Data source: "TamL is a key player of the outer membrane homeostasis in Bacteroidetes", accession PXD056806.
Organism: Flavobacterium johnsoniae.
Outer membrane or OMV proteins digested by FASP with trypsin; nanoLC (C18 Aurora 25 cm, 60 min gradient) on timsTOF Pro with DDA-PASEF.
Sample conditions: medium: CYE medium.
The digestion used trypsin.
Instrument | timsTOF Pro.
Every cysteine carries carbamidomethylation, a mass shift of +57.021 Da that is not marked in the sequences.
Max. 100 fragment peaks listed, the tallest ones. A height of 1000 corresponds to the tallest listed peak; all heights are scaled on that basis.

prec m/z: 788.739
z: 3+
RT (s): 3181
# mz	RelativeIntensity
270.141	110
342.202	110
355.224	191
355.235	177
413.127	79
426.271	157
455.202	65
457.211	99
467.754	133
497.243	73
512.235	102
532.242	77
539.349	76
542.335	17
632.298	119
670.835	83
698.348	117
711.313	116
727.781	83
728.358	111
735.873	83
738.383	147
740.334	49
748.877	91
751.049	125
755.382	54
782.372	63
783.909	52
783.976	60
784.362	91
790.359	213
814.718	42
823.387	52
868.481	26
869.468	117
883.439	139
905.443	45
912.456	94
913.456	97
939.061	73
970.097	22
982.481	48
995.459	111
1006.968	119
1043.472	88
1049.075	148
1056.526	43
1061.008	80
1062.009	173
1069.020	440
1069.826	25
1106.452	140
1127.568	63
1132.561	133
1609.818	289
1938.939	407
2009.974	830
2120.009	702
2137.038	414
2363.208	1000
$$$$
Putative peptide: LLQADDVITNNGKTVNGVDYSK
Confidence: strong, 90%
PTMs: none | Backbone bonds with an ion: 10 of 21 | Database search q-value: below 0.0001 | Organism: Flavobacterium johnsoniae | Observed mass: 2363.195 Da | Order not fixed by the main ion series: L2-Q3, D6-V7, N10-K13, T14-V15, N16-V18, D19-K22
Interpreted peaks:
m/z 2009.974: y19
m/z 2120.009: y20-H2O
m/z 1938.939: y18
m/z 1609.818: y15
m/z 355.235: b3
m/z 426.271: b4
m/z 751.049: y21^3+
m/z 698.348: y13^2+
m/z 512.235: y4
m/z 912.456: y17^2+
m/z 748.877: y14^2+
m/z 1061.008: y20-NH3^2+
m/z 782.372: y7
m/z 755.382: b7
m/z 982.481: y9
m/z 868.481: b8